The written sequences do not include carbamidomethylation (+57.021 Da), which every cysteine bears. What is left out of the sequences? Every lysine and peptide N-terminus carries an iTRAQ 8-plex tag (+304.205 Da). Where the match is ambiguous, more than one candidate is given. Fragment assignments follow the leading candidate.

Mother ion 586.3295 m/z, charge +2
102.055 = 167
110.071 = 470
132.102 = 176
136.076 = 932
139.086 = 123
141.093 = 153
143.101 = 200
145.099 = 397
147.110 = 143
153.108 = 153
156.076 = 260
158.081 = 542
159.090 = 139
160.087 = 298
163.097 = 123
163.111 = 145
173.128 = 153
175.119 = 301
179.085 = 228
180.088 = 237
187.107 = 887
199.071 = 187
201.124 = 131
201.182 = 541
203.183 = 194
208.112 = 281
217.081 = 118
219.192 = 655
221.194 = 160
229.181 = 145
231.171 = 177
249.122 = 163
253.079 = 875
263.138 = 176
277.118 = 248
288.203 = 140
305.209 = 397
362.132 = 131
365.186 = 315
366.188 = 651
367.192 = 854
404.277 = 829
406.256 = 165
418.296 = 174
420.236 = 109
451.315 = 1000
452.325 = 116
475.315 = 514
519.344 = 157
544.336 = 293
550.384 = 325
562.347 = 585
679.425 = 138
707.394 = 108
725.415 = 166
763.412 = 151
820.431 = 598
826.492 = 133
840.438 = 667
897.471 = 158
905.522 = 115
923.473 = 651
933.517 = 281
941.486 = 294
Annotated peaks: 132.10 y1, 136.08 Y immonium, 231.17 y2, 404.28 b1, 475.32 b2, 544.34 b3-18, 562.35 b3, 707.39 b4-18, 725.42 b4, 840.44 b5, 923.47 b6-18, 941.49 b6
Candidate: VASYDTVL - firm
Modifications: only the fixed ones; Calculated monoisotopic mass: 1170.6439 Da; Error: +0.5 ppm; Bonds covered: 7 of 7; Taxon: Penaeus vannamei; Order taken from the database: none

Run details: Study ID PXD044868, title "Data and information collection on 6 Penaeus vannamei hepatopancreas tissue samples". Species: Penaeus vannamei. Proteins were proteolysed with trypsin. Instrument of acquisition: Q Exactive HF.